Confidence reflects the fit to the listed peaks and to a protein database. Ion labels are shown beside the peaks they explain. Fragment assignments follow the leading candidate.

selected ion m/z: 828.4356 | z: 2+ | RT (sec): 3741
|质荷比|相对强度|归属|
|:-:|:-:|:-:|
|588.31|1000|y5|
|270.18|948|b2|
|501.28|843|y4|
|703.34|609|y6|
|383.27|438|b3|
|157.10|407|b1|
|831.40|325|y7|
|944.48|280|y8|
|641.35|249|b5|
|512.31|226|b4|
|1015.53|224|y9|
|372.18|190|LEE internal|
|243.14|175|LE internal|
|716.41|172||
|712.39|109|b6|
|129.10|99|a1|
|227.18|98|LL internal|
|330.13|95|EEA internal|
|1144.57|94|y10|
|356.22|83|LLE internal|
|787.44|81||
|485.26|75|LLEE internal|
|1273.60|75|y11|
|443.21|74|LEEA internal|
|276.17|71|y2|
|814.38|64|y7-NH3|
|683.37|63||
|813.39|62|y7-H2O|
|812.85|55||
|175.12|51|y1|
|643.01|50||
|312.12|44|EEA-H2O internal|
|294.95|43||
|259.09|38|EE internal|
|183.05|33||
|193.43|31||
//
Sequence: (carb)-LLLEEALQDSPQTR 99%
Mass error: +2.4 ppm
Order taken from the database: P11-Q12

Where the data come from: The sample is from Homo sapiens. Protease for the digest: trypsin. The data were collected using HCD fragmentation.